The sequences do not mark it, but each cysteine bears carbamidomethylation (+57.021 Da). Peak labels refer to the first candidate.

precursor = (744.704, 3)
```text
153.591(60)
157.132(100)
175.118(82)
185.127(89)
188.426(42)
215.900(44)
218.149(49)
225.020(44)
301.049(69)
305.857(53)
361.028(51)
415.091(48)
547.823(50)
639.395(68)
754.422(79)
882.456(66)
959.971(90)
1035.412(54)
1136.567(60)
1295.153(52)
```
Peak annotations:
a2: 157.13
y1: 175.12
b2: 185.13
y5: 639.40
y6: 754.42
y16²⁺: 959.97
Ranked matches: {"AIEPDREAYSAFQDTLLHR": "fairly high"}
PTMs: none
Calculated mass: 2231.0971 Da
Intensity explained: 41%
Backbone bonds with an ion: 5 of 18
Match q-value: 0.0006
Protein's organism: Nitrospira moscoviensis
Neutral mass: 2231.090 Da
Residues the ladder does not order: A1-I2, P4-Q13, T15-H18

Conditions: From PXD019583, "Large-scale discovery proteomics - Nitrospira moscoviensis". The sample was taken from Nitrospira moscoviensis. Sample details: run type: fraction series; strain: M-1; genome: NZ_CP011801.1; material: cells; medium: NOB mineral salts medium with nitrite; setting: membrane bioreactor, steady state; extract: soluble protein fraction, high pH reversed-phase fractionated; fraction: high pH fraction 5. The proteins were cleaved with trypsin. Analysis was carried out on Q Exactive.